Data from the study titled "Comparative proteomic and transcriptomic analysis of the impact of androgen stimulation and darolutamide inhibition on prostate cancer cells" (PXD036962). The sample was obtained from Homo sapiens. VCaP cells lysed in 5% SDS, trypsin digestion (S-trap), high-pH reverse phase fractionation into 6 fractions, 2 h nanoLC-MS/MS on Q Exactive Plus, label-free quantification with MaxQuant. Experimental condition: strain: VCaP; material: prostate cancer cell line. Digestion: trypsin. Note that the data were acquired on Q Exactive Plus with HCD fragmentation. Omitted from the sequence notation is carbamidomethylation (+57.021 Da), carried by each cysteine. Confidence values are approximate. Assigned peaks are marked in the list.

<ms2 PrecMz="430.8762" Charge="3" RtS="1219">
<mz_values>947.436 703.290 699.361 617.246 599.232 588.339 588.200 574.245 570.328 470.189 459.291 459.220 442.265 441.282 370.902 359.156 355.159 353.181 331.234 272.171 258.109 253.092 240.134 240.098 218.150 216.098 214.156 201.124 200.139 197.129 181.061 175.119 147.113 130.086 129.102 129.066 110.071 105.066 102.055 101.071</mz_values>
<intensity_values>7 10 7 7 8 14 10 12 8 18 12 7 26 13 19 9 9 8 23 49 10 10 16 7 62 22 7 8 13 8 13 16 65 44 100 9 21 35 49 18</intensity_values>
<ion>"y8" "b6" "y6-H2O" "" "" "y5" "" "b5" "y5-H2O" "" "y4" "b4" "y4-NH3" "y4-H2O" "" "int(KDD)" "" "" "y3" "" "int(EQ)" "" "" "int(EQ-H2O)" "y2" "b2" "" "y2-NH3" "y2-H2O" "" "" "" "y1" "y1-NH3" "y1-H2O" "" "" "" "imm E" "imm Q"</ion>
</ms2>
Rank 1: SQKDDEEQIAK (0.99)
Mods: none
Monoisotopic mass: 1289.6099 Da
Mass error: -2.4 ppm
Intensity explained: 67%
Cleavages seen: 9 of 10
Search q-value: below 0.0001
Protein: ESF1 homolog (ESF1, Q9H501)
Measured neutral mass: 1289.607 Da